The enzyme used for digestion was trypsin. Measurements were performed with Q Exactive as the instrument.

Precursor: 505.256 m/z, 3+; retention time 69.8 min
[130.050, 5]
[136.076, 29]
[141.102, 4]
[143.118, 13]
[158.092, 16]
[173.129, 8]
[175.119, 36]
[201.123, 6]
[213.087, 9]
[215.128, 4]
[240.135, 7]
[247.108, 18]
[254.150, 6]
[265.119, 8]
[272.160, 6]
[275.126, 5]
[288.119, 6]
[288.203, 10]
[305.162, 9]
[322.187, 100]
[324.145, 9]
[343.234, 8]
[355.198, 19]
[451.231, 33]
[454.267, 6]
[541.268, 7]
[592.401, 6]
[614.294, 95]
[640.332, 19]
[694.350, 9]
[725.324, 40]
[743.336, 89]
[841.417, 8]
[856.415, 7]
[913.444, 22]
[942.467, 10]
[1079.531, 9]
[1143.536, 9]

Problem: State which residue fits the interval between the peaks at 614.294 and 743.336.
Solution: Gap 129.042: glutamate (E), residue mass 129.043.

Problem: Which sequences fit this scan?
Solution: VTGLTEGLEYEFR - 0.99

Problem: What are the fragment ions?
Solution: 136.08 [Imm-Y]; 158.09 [y1-NH3+]; 173.13 [a2+]; 175.12 [y1+]; 201.12 [b2+]; 240.14 [b3-H2O+]; 254.15 [int. TGL-H2O]; 272.16 [int. TGL]; 288.12 [int. TEG]; 305.16 [y2-NH3+]; 322.19 [y2+]; 451.23 [y3+]; 454.27 [b5-H2O+]; 614.29 [y4+]; 640.33 [b7-H2O+]; 725.32 [y5-H2O+]; 743.34 [y5+]; 856.42 [y6+]; 913.44 [y7+]; 1143.54 [y9+]

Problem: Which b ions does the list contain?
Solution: b2.

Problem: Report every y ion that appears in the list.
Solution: y1, y2, y3, y4, y5, y6, y7 and y9.